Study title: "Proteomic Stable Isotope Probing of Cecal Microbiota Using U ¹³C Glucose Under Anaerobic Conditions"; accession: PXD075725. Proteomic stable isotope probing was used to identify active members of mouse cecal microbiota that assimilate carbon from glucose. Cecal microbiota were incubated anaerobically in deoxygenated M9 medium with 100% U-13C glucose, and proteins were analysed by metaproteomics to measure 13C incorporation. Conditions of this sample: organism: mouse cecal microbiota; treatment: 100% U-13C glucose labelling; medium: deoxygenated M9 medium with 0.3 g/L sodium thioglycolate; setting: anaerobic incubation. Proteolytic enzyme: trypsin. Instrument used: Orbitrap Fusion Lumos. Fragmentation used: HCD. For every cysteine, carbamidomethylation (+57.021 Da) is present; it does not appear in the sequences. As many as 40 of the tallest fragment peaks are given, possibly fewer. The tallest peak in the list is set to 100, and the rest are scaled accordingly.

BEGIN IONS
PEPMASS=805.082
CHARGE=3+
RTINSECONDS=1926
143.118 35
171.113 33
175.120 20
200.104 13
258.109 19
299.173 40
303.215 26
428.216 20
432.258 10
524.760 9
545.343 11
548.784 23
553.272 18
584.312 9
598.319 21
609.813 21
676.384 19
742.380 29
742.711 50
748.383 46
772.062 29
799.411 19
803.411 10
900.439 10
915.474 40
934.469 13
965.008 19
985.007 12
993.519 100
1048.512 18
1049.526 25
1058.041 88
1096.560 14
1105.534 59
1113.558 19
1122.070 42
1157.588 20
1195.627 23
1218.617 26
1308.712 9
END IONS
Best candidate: VAQEGVCRPVVLGNEEMIEKR
Est. probability: 0.99
Theoretical neutral mass: 2412.2253 Da; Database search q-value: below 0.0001; Neutral mass: 2412.224 Da
Labelled peaks:
mz,ion
175.12,y1
303.22,y2
432.26,y3
545.34,y4
676.38,y5
934.47,y7
1048.51,y8
524.76,y8++
1105.53,y9
553.27,y9++
1218.62,y10
609.81,y10++
915.47,y15++
965.01,y16++
993.52,y17++
1058.04,y18++
1122.07,y19++
748.38,y19+++
1157.59,y20++
772.06,y20+++
171.11,b2
299.17,b3
428.22,b4
584.31,b6
900.44,b8
1096.56,b10
548.78,b10++
1195.63,b11
598.32,b11++
1308.71,b12
985.01,y17-NH3++
1049.53,y18-NH3++
1113.56,y19-NH3++
143.12,a2
799.41,precursor-NH3+++
200.10,internal AQ
258.11,internal QE